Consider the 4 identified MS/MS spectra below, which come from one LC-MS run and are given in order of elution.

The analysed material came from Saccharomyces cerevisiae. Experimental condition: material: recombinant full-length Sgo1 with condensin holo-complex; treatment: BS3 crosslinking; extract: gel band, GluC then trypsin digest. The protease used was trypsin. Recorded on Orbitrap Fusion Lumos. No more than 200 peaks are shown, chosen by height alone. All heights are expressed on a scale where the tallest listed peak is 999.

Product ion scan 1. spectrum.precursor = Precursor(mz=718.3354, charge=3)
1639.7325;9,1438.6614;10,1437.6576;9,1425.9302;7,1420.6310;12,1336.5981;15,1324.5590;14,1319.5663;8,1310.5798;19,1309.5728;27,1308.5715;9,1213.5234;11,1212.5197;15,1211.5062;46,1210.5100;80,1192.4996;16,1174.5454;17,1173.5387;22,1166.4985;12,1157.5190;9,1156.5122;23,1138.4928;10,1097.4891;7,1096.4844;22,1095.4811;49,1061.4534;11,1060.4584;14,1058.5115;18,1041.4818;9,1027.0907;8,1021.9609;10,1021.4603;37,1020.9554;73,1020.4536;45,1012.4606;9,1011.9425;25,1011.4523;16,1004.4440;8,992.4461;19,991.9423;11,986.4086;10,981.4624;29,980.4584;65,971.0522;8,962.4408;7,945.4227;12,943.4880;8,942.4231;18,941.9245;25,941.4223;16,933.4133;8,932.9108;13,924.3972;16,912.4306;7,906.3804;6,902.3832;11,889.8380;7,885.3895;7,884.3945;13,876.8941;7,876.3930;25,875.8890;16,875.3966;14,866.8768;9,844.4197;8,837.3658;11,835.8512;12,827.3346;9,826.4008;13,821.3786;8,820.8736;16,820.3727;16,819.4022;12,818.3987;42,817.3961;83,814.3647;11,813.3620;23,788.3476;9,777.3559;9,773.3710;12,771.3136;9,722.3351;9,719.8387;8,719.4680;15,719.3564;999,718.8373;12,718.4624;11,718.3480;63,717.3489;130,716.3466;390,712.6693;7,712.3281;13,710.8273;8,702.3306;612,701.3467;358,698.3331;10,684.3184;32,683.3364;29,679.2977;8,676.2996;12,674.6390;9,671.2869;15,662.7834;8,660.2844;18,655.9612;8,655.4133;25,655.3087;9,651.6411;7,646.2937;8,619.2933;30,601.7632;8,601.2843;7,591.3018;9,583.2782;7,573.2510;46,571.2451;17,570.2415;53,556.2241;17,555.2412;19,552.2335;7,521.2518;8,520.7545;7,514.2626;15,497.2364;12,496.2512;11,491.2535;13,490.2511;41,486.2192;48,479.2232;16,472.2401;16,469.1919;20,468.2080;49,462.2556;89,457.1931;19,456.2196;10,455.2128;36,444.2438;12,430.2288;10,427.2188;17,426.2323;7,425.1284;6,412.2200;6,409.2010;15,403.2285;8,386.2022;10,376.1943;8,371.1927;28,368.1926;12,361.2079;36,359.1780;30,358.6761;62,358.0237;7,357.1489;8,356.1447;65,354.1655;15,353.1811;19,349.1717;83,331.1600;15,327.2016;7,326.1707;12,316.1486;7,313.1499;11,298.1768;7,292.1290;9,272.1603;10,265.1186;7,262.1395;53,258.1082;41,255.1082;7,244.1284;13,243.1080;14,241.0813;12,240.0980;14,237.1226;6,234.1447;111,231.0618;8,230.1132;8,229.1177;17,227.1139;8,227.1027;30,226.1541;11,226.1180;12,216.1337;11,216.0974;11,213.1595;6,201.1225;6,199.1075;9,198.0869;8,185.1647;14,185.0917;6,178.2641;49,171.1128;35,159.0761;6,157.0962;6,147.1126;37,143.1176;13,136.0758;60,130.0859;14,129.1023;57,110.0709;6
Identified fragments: 147.1126 [y1 +K], 262.1395 [y2 +D], 361.2079 [y3 +V], 490.2511 [y4 +E], 619.2933 [y5 +E], 716.3466 [y6 +P], 358.6761 [y6++], 817.3961 [y7 +T], 409.2010 [y7++], 980.4584 [y8 +Y], 1095.4811 [y9 +D], 1210.5100 [y10 +D], 1309.5728 [y11 +V], 1639.7325 [y14 +SDK], 820.3727 [y14++], 884.3945 [y15++ +Q], 941.4223 [y16++ +N], 991.9423 [y17++ +T], 1020.4536 [y18++ +G], 171.1128 [b2 +LG], 272.1603 [b3 +T], 386.2022 [b4 +N], 514.2626 [b5 +Q], 844.4197 [b8 +SDK], 943.4880 [b9 +V], 472.2401 [b9++], 1058.5115 [b10 +D], 1173.5387 [b11 +D], 1336.5981 [b12 +Y], 1437.6576 [b13 +T], 129.1023 [y1-H2O], 130.0859 [y1-NH3], 244.1284 [y2-H2O], 698.3331 [y6-H2O], 962.4408 [y8-H2O], 1192.4996 [y10-H2O], 646.2937 [y11-H2O++], 875.3966 [y15-H2O++], 932.9108 [y16-NH3++], 1011.4523 [y18-H2O++], 1011.9425 [y18-NH3++], 368.1926 [b4-H2O], 496.2512 [b5-H2O], 497.2364 [b5-NH3], 583.2782 [b6-H2O], 826.4008 [b8-H2O], 1041.4818 [b10-NH3], 520.7545 [b10-H2O++], 521.2518 [b10-NH3++], 1156.5122 [b11-NH3], 1319.5663 [b12-NH3], 660.2844 [b12-NH3++], 1420.6310 [b13-NH3], 143.1176 [a2], 712.3281 [p-H2O+++], 313.1499 [int SDK-H2O], 331.1600 [int SDK], 356.1447 [int PEE], 430.2288 [int SDKV], 455.2128 [int PEEV], 457.1931 [int TPEE], 570.2415 [int PEEVD], 136.0758 [imm(Y)], 357.1489 [int PEE M+1], 359.1780 [y6++ M+1], 456.2196 [int PEEV M+1], 491.2535 [y4 M+1], 571.2451 [int PEEVD M+1], 712.6693 [p-H2O+++ M+1], 717.3489 [y6 M+1], 718.3480 [y6 M+2], 818.3987 [y7 M+1], 819.4022 [y7 M+2], 820.8736 [y14++ M+1], 821.3786 [y14++ M+2], 933.4133 [y16-NH3++ M+1], 941.9245 [y16++ M+1], 942.4231 [y16++ M+2], 981.4624 [y8 M+1], 992.4461 [y17++ M+1], 1020.9554 [y18++ M+1], 1021.4603 [y18++ M+2], 1021.9609 [y18++ M+3], 1096.4844 [y9 M+1], 1097.4891 [y9 M+2], 1157.5190 [b11-NH3 M+1], 1174.5454 [b11 M+1], 1211.5062 [y10 M+1], 1212.5197 [y10 M+2], 1213.5234 [y10 M+3], 1310.5798 [y11 M+1], 1438.6614 [b13 M+1]
Candidate: LGTNQSDKVDDYTPEEVDK
Chance of being right: 99%
Chemical formula: C90H141N23O38; Intensity explained: 42%; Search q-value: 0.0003

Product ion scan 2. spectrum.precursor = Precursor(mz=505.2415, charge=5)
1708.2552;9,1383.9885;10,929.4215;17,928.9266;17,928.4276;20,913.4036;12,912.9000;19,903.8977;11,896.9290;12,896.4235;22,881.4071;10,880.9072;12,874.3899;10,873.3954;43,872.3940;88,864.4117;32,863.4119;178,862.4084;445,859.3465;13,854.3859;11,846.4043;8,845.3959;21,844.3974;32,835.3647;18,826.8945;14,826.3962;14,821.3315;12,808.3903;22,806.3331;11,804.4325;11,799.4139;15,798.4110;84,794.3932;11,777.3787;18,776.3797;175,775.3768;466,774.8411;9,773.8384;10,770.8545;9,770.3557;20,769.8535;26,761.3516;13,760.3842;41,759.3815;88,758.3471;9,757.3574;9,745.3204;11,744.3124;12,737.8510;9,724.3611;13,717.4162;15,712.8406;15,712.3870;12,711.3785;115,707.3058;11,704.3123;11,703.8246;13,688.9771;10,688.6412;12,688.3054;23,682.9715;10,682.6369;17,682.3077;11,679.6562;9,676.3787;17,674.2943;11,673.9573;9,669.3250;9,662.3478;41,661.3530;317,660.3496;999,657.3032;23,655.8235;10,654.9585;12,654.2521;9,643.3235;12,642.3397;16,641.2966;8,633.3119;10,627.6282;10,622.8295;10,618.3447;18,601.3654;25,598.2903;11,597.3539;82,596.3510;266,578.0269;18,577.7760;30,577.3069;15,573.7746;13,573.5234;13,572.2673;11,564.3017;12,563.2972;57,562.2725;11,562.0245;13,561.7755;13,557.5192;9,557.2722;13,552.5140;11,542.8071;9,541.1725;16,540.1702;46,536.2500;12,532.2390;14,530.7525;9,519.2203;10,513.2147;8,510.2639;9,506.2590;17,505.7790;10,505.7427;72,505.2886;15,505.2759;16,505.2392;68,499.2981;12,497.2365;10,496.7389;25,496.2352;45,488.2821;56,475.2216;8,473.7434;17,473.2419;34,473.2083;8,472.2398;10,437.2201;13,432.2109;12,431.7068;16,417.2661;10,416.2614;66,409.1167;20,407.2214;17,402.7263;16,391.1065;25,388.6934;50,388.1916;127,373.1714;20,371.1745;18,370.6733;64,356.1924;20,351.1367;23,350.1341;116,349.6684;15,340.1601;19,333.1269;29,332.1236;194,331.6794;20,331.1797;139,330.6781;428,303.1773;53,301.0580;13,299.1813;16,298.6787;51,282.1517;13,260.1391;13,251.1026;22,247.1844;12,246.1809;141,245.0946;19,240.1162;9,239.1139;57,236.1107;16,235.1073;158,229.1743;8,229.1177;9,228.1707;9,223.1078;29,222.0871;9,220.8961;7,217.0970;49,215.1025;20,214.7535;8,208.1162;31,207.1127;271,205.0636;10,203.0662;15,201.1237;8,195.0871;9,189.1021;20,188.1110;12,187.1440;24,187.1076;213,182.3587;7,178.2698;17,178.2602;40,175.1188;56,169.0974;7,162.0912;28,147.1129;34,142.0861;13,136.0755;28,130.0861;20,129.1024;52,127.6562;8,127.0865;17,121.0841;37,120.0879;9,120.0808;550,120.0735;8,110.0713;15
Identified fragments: 147.1129 [y1 +K], 246.1809 [y2 +V], 618.3447 [y5 +KED], 717.4162 [y6 +V], 402.7263 [y7++ +S], 769.8535 [y13++], 826.3962 [y14++ +L], 928.4276 [y16++ +GM[Oxidation]], 215.1025 [b2 +DV], 724.3611 [b7], 129.1024 [y1-H2O], 130.0861 [y1-NH3], 228.1707 [y2-H2O], 472.2398 [y4-H2O], 703.8246 [y12-NH3++], 737.8510 [y13-CH4SO++], 794.3932 [y14-CH4SO++], 896.4235 [y16-CH4SO++], 536.2500 [b5-H2O], 187.1076 [a2], 505.2392 [p^5], 110.0713 [imm(H)], 188.1110 [a2 M+1], 247.1844 [y2 M+1], 770.3557 [y13++ M+1], 770.8545 [y13++ M+2], 826.8945 [y14++ M+1], 896.9290 [y16-CH4SO++ M+1], 928.9266 [y16++ M+1], 929.4215 [y16++ M+2]
Candidate: DVTHTLGM[Oxidation]LDDNKM[Oxidation]DSVKEDVK
Chance of being right: 90%
Chemical formula: C103H172N28O41S2; Intensity explained: 10%; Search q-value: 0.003

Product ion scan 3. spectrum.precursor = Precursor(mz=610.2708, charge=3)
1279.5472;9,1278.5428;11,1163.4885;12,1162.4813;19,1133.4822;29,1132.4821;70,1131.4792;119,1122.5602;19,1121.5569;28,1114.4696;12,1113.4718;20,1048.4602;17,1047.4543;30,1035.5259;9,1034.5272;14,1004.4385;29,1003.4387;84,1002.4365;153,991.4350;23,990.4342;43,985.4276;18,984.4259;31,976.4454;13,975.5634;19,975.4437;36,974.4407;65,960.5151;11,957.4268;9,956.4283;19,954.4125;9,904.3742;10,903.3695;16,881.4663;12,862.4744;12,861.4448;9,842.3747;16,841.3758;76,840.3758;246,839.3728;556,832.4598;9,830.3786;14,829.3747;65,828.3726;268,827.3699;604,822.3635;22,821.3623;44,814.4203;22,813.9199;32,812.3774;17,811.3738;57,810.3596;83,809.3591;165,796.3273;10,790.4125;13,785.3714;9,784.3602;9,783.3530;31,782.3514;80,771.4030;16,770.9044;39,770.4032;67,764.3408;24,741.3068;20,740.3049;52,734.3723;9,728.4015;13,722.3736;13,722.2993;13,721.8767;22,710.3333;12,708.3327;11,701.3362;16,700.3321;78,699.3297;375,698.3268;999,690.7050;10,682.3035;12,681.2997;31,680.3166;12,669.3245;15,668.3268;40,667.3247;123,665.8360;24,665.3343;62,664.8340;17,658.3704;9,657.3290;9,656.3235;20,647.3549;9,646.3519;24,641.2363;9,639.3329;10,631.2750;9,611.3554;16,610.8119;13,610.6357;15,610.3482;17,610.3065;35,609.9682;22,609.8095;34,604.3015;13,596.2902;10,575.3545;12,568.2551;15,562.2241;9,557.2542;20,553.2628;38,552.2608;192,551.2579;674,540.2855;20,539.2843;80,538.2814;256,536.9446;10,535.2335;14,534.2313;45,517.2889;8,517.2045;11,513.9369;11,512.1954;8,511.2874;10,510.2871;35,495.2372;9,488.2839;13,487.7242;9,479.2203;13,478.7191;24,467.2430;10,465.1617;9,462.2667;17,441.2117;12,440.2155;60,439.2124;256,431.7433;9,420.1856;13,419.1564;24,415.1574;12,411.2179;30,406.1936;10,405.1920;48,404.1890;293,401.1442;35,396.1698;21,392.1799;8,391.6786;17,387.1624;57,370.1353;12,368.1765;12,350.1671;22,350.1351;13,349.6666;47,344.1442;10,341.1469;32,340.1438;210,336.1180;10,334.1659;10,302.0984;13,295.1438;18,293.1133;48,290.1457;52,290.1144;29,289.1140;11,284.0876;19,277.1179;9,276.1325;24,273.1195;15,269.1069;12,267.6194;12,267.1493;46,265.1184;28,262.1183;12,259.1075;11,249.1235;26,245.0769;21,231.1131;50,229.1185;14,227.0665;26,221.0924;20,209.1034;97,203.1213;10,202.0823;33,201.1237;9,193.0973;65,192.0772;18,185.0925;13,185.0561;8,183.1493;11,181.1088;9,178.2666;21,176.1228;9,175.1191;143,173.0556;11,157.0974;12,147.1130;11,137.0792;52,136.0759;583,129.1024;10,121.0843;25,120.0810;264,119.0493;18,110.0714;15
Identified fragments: 175.1191 [y1 +R], 290.1457 [y2 +D], 404.1890 [y3 +N], 551.2579 [y4 +F], 276.1325 [y4++], 698.3268 [y5 +F], 349.6666 [y5++], 827.3699 [y6 +E], 990.4342 [y7 +Y], 1047.4543 [y8 +G], 1162.4813 [y9 +D], 209.1034 [b2 +AH], 340.1438 [b3 +M], 439.2124 [b4 +V], 538.2814 [b5 +V], 667.3247 [b6 +E], 334.1659 [b6++], 782.3514 [b7 +D], 391.6786 [b7++], 839.3728 [b8 +G], 420.1856 [b8++], 1002.4365 [b9 +Y], 1131.4792 [b10 +E], 1278.5428 [b11 +F], 273.1195 [y2-NH3], 387.1624 [y3-NH3], 534.2313 [y4-NH3], 267.6194 [y4-NH3++], 680.3166 [y5-H2O], 681.2997 [y5-NH3], 809.3591 [y6-H2O], 764.3408 [b7-H2O], 821.3623 [b8-H2O], 984.4259 [b9-H2O], 1113.4718 [b10-H2O], 181.1088 [a2], 411.2179 [a4], 510.2871 [a5], 639.3329 [a6], 811.3738 [a8], 974.4407 [a9], 173.0556 [int DG], 193.0973 [int GY-CO], 201.1237 [int VE-CO], 221.0924 [int GY], 227.0665 [int ED-H2O], 229.1185 [int VE], 245.0769 [int ED], 249.1235 [int EF-CO], 259.1075 [int EF-H2O], 262.1183 [int FN], 265.1184 [int YE-CO], 267.1493 [int FF-CO], 269.1069 [int HM], 277.1179 [int EF], 284.0876 [int EDG-H2O], 293.1133 [int YE], 295.1438 [int FF], 302.0984 [int EDG], 336.1180 [int DGY], 344.1442 [int VED], 350.1351 [int GYE], 368.1765 [int HMV], 465.1617 [int EDGY], 467.2430 [int HMVV], 110.0714 [imm(H)], 120.0810 [imm(F)], 136.0759 [imm(Y)], 121.0843 [imm(F) M+1], 137.0792 [imm(Y) M+1], 176.1228 [y1 M+1], 341.1469 [b3 M+1], 350.1671 [y5++ M+1], 392.1799 [b7++ M+1], 405.1920 [y3 M+1], 406.1936 [y3 M+2], 440.2155 [b4 M+1], 511.2874 [a5 M+1], 535.2335 [y4-NH3 M+1], 539.2843 [b5 M+1], 540.2855 [b5 M+2], 552.2608 [y4 M+1], 553.2628 [y4 M+2], 668.3268 [b6 M+1], 669.3245 [b6 M+2], 682.3035 [y5-NH3 M+1], 699.3297 [y5 M+1], 700.3321 [y5 M+2], 701.3362 [y5 M+3], 783.3530 [b7 M+1], 784.3602 [b7 M+2], 810.3596 [y6-H2O M+1], 812.3774 [a8 M+1], 822.3635 [b8-H2O M+1], 828.3726 [y6 M+1], 829.3747 [y6 M+2], 830.3786 [y6 M+3], 840.3758 [b8 M+1], 841.3758 [b8 M+2], 842.3747 [b8 M+3], 975.4437 [a9 M+1], 976.4454 [a9 M+2], 985.4276 [b9-H2O M+1], 991.4350 [y7 M+1], 1003.4387 [b9 M+1], 1004.4385 [b9 M+2], 1048.4602 [y8 M+1], 1114.4696 [b10-H2O M+1], 1132.4821 [b10 M+1], 1133.4822 [b10 M+2], 1163.4885 [y9 M+1], 1279.5472 [b11 M+1]
Candidate: AHMVVEDGYEFFNDR
Chance of being right: 99%
Chemical formula: C81H113N21O26S; Intensity explained: 86%; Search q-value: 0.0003

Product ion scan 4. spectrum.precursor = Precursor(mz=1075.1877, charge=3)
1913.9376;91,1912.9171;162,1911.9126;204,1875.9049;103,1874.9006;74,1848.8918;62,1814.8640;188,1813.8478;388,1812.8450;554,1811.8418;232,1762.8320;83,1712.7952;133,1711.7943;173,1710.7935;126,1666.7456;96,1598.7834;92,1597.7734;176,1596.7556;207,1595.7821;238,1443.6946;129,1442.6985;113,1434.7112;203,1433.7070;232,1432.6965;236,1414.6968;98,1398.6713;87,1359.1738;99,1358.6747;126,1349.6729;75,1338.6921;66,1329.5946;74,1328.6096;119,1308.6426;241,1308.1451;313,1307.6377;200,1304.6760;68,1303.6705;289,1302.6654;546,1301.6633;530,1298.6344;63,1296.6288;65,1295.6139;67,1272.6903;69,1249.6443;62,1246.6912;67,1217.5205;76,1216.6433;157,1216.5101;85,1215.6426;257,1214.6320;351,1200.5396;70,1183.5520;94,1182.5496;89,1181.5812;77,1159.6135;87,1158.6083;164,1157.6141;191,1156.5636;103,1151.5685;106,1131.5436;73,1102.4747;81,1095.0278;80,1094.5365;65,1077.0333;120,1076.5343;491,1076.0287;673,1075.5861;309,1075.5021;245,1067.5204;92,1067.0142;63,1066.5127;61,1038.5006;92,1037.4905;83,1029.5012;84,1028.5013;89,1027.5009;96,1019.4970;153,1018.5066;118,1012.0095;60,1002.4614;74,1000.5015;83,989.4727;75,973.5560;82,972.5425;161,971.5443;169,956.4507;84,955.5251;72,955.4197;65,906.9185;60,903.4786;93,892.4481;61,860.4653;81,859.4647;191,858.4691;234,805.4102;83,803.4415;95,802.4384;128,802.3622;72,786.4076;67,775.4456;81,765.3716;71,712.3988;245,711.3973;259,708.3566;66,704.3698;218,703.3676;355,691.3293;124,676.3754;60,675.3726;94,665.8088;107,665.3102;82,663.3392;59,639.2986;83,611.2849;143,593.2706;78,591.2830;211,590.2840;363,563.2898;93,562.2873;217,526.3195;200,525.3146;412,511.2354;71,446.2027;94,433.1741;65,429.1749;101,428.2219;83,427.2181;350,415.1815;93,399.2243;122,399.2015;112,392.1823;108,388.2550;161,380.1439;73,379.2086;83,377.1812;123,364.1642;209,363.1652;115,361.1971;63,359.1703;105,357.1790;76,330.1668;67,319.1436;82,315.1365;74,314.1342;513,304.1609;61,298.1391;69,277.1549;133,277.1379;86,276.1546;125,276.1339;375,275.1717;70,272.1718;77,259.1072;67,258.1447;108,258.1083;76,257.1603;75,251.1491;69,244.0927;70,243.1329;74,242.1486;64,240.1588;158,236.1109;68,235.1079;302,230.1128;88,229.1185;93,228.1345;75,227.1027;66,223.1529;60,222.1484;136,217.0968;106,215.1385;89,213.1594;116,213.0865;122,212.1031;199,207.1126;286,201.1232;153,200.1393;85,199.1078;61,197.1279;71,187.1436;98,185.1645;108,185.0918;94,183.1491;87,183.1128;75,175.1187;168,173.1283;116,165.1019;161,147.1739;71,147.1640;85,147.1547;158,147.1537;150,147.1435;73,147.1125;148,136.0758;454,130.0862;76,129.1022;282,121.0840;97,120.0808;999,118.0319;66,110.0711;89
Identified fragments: 147.1125 [y1 +K], 275.1717 [y2 +Q], 388.2550 [y3 +L], 525.3146 [y4 +H], 711.3973 [y5 +W], 858.4691 [y6 +F], 971.5443 [y7 +L], 1157.6141 [y9 +GE], 1214.6320 [y10 +G], 1301.6633 [y11 +S], 1432.6965 [y12 +M], 1595.7821 [y13 +Y], 1710.7935 [y14 +D], 1811.8418 [y15 +T], 235.1079 [b2 +FS], 611.2849 [b5 +FQT], 1037.4905 [b9], 129.1022 [y1-H2O], 130.0862 [y1-NH3], 257.1603 [y2-H2O], 258.1447 [y2-NH3], 1414.6968 [y12-H2O], 1298.6344 [y22-NH3++], 217.0968 [b2-H2O], 364.1642 [b3-H2O], 593.2706 [b5-H2O], 1182.5496 [b10-H2O], 207.1126 [a2], 244.0927 [int GGE], 314.1342 [int PTD], 330.1668 [int TDL], 357.1790 [int GGEL], 359.1703 [int FQT-H2O], 363.1652 [int SFQ], 377.1812 [int FQT], 379.2086 [int HLQ], 380.1439 [int TDY], 392.1823 [int DLY], 415.1815 [int TPTD], 427.2181 [int PTDL], 590.2840 [int PTDLY], 703.3676 [int PTDLYL], 110.0711 [imm(H)], 120.0808 [imm(F)], 136.0758 [imm(Y)], 121.0840 [imm(F) M+1], 236.1109 [b2 M+1], 315.1365 [int PTD M+1], 428.2219 [int PTDL M+1], 526.3195 [y4 M+1], 591.2830 [int PTDLY M+1], 704.3698 [int PTDLYL M+1], 859.4647 [y6 M+1], 860.4653 [y6 M+2], 972.5425 [y7 M+1], 1038.5006 [b9 M+1], 1158.6083 [y9 M+1], 1159.6135 [y9 M+2], 1183.5520 [b10-H2O M+1], 1215.6426 [y10 M+1], 1216.6433 [y10 M+2], 1302.6654 [y11 M+1], 1303.6705 [y11 M+2], 1304.6760 [y11 M+3], 1433.7070 [y12 M+1], 1434.7112 [y12 M+2], 1711.7943 [y14 M+1], 1712.7952 [y14 M+2]
Candidate: FSFQTPTDLYLVTDYMSGGELFWHLQK
Chance of being right: 99%
Chemical formula: C152H215N33O43S; Intensity explained: 46%; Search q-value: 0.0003